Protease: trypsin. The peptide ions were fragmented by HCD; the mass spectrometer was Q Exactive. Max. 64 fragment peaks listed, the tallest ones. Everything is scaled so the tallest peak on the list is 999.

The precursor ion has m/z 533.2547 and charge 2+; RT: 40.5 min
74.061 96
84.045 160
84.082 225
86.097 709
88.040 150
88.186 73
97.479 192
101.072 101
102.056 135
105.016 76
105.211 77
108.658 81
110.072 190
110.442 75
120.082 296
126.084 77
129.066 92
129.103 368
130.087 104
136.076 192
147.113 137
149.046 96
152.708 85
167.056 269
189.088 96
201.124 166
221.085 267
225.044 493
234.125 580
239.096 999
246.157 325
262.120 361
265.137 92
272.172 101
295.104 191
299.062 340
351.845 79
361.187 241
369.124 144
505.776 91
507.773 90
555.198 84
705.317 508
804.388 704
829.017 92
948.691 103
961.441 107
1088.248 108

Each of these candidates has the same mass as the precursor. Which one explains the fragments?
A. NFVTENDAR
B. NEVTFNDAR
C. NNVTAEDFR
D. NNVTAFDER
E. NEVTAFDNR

A - NFVTENDAR. The b and y ions that match come to 5 for A, 3 for B, 0 for C, 0 for D and 0 for E.

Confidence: 95%
Peak labels:
74.06: immonium T
84.05: immonium E-H2O
88.04: immonium D
102.06: immonium E
120.08: immonium F
234.13: a2
246.16: y2
262.12: b2
361.19: b3
705.32: b6
804.39: y7